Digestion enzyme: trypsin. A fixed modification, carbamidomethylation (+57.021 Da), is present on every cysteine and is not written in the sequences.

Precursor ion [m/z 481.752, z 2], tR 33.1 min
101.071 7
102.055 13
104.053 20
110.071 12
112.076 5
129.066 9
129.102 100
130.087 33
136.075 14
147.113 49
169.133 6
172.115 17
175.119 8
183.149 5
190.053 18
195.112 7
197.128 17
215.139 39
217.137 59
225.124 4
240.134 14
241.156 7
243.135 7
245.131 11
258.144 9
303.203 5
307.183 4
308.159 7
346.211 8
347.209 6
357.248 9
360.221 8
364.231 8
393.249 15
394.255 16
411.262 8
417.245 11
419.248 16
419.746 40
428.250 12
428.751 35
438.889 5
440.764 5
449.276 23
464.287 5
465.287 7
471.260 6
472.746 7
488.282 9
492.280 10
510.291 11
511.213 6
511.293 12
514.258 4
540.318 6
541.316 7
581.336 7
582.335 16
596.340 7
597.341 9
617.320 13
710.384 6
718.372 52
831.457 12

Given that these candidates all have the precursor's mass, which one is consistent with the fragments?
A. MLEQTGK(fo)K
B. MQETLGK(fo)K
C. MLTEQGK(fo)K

C - MLTEQGK(fo)K. Matches (b and y ions) = 6 for A, 4 for B and 8 for C.

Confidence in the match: 90%
Fragment annotation:
129.102: y1-H2O
217.137: a2
718.372: y6
147.113: y1
130.087: y1-NH3
104.053: immonium M
102.055: immonium E
617.320: y5
831.457: y7
245.131: b2
488.282: y4
360.221: y3
101.071: immonium Q
472.746: prec-H2O^2+
471.260: y4-NH3
303.203: y2